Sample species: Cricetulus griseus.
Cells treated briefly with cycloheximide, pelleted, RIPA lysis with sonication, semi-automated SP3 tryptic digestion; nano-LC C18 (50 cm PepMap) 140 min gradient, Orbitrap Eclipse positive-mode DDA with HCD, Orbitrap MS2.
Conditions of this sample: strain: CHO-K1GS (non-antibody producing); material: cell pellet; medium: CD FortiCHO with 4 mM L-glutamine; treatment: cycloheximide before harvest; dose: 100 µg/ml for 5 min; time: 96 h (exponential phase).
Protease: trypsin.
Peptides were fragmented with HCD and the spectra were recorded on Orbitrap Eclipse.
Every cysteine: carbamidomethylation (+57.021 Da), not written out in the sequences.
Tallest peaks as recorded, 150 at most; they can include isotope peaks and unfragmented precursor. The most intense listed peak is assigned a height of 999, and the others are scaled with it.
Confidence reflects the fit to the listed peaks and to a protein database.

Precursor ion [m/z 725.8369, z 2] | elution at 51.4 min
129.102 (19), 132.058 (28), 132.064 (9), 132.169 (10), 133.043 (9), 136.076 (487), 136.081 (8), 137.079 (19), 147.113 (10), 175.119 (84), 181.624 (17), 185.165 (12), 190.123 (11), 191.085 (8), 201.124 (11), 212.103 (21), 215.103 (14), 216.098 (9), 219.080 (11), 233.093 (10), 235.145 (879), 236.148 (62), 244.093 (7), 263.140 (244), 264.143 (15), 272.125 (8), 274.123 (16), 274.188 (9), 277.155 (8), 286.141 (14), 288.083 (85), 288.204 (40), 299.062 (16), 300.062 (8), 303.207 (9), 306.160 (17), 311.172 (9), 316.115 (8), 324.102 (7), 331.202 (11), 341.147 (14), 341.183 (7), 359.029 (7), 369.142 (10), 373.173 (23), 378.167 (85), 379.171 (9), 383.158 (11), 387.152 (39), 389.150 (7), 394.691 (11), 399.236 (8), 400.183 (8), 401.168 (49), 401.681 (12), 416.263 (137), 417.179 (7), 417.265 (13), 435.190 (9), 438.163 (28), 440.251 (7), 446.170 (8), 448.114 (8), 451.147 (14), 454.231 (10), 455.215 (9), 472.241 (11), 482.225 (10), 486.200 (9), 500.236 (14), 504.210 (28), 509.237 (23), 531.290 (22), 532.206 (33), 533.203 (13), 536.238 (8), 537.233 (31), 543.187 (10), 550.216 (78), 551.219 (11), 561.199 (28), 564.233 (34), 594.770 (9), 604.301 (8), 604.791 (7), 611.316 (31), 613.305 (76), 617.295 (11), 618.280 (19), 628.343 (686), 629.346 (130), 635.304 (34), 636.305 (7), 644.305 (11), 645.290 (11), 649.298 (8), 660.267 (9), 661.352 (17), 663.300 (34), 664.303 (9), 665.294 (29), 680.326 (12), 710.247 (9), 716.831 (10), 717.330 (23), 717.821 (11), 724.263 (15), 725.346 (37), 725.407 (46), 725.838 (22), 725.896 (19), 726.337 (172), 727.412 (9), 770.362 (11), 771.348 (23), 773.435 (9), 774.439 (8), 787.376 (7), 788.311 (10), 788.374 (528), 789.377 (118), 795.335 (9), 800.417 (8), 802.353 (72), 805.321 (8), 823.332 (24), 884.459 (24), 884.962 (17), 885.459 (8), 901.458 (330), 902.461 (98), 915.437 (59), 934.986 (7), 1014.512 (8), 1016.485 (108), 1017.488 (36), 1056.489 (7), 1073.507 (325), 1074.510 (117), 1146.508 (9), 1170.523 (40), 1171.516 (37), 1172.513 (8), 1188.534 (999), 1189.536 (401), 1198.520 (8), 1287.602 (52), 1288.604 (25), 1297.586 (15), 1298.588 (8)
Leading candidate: YVDGDLCPDQIR
Conf.: high, 99%
Modifications: only the fixed ones
Monoisotopic mass: 1449.6558 Da
Precursor mass error: +2.4 ppm
Intensity explained: 83%
Backbone bonds with an ion: 11 of 11
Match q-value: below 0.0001
Measured neutral mass: 1449.659 Da
Order not fixed by the main ion series: none
Identified fragments: 133.043 C(cam) immonium, 136.076 Y immonium, 137.079 Y immonium M+1, 175.119 y1, 215.103 internal VD, 216.098 internal DQ-CO, 235.145 a2, 236.148 a2 M+1, 244.093 internal DQ, 263.140 b2, 264.143 b2 M+1, 272.125 internal VDG, 274.123 internal LC, 286.141 internal GDL, 288.083 internal DGD, 288.204 y2, 341.147 internal PDQ, 378.167 b3, 379.171 b3 M+1, 387.152 internal VDGD, 389.150 internal DLC, 394.691 y6 2+, 399.236 y3-NH3, 401.168 internal DGDL, 416.263 y3, 417.179 b4-H2O, 417.265 y3 M+1, 435.190 b4, 446.170 internal GDLC, 454.231 internal PDQI, 486.200 internal DLCP, 500.236 y8-NH3 2+, 531.290 y4, 532.206 b5-H2O, 550.216 b5, 551.219 b5 M+1, 594.770 y10 2+, 611.316 y5-NH3, 628.343 y5, 629.346 y5 M+1, 635.304 y11-H2O 2+, 644.305 y11 2+, 645.290 b6-H2O, 663.300 b6, 664.303 b6 M+1, 716.831 p-H2O 2+, 717.330 p-NH3 2+, 725.838 p 2+, 770.362 y6-H2O, 771.348 y6-NH3, 788.374 y6, 789.377 y6 M+1, 795.335 a7, 805.321 b7-H2O, 823.332 b7, 901.458 y7, 902.461 y7 M+1, 1016.485 y8, 1017.488 y8 M+1, 1056.489 y9-NH3, 1073.507 y9, 1074.510 y9 M+1, 1170.523 y10-H2O, 1171.516 y10-H2O M+1, 1172.513 y10-H2O M+2, 1188.534 y10, 1189.536 y10 M+1, 1287.602 y11, 1288.604 y11 M+1